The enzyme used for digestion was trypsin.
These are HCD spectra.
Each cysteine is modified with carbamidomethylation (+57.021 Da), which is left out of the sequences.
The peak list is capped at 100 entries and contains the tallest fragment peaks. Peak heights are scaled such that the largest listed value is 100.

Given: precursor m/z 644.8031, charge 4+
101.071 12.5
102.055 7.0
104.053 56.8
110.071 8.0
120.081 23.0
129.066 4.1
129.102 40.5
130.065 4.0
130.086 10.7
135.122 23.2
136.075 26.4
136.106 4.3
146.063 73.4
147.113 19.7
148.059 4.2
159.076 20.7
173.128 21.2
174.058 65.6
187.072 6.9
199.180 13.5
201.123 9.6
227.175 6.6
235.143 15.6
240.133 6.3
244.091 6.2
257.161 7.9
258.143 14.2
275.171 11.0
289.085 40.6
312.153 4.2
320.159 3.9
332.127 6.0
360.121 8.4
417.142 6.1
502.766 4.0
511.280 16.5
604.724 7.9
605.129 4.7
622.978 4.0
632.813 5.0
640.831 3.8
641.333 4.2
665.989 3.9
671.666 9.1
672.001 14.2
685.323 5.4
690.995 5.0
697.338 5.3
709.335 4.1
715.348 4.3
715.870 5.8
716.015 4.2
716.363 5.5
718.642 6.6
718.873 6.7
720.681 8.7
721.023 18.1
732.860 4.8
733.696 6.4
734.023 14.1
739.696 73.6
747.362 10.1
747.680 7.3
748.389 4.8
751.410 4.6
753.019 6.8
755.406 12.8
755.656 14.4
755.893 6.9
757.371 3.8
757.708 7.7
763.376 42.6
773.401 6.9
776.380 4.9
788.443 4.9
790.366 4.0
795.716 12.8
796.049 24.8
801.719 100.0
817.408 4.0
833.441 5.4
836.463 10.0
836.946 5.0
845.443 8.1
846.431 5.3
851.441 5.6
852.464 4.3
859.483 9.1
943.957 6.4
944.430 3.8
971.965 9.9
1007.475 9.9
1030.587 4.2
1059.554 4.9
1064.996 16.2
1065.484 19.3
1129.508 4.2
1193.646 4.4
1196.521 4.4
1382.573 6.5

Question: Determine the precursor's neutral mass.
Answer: First m/z − 1.00728, then × 4: 2575.183 Da.

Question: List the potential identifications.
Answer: (+42.01)-MDAGFFRGTSAEQDNRFSNKQK, probability 99%

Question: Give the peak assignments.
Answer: 147.11 y1, 275.17 y2, 751.41 y6, 511.28 y8^2+, 697.34 y11^2+, 732.86 y12^2+, 776.38 y13^2+, 671.67 y17^3+, 739.70 y19^3+, 763.38 y20^3+, 801.72 y21^3+, 174.06 b1, 289.09 b2, 360.12 b3, 417.14 b4, 129.10 y1-H2O, 130.09 y1-NH3, 257.16 y2-H2O, 258.14 y2-NH3, 502.77 y8-NH3^2+, 146.06 a1, 332.13 a3, 129.07 int AG, 159.08 int GT, 187.07 int DA, 244.09 int QD, 101.07 imm. Q, 102.06 imm. E, 104.05 imm. M, 120.08 imm. F, 672.00 y17^3+ isotope

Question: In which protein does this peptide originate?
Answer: Serine/arginine repetitive matrix protein 1 (SRRM1, Q8IYB3), residues 1 to 22.

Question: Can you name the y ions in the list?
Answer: y1, y2, y6, y8, y11, y12, y13, y17, y19, y20 and y21.

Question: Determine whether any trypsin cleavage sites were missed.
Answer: After R7, R16 and K20; 3 in total.

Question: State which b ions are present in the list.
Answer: b1, b2, b3 and b4.